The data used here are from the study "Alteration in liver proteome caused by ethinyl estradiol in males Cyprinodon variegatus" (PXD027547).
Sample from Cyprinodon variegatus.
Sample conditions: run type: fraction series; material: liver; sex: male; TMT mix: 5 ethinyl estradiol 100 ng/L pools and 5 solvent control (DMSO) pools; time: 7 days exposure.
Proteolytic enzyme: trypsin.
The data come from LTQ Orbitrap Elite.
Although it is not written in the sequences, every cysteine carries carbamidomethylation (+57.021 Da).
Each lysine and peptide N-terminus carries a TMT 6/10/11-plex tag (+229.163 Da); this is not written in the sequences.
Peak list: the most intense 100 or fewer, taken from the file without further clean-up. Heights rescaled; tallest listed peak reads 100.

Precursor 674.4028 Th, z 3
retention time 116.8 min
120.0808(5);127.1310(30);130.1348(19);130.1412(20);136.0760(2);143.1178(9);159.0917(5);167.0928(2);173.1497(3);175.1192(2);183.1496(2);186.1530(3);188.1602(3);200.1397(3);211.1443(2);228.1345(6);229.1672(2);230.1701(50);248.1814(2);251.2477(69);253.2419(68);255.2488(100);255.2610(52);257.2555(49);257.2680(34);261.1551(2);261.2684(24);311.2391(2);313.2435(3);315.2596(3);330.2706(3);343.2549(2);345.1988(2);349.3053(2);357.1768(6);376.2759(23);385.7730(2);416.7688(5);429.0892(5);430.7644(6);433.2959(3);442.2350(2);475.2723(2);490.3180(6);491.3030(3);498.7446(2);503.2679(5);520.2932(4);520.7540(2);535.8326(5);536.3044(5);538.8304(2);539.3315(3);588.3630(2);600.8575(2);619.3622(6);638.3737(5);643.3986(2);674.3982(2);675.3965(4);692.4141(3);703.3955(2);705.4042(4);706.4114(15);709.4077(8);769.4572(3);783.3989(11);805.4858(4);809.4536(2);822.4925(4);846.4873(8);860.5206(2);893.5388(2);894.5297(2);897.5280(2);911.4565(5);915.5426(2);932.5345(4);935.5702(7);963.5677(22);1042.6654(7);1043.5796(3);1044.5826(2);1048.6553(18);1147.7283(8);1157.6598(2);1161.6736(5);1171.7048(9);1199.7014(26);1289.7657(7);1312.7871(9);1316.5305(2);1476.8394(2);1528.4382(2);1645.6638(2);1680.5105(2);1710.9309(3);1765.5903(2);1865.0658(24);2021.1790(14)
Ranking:
1. GSEKPLELAFDK	fairly confident, 90%
Chemical formula: C84[13C]12H156N17[15N]3O26
Monoisotopic mass: 2020.1813 Da
Mass error: +2.6 ppm
Explained intensity: 27%
Bond coverage: 8 of 11
Protein: SAC1 like phosphatidylinositide phosphatase b (A0A3Q2E7X4)
Position in protein: 329-340
Organism: Cyprinodon variegatus
Assigned peaks: [(376.28, "y1"), (491.30, "y2"), (638.37, "y3"), (709.41, "y4"), (822.49, "y5"), (1161.67, "y8"), (503.27, "b3"), (860.52, "b4"), (430.76, "b4 2+"), (535.83, "b6 2+"), (1199.70, "b7"), (1312.79, "b8"), (692.41, "b9 2+"), (475.27, "a3"), (1171.70, "a7"), (674.40, "p 3+"), (2021.18, "p"), (120.08, "immonium F"), (230.17, "whole tag"), (127.13, "reporter"), (130.13, "reporter"), (130.14, "reporter")]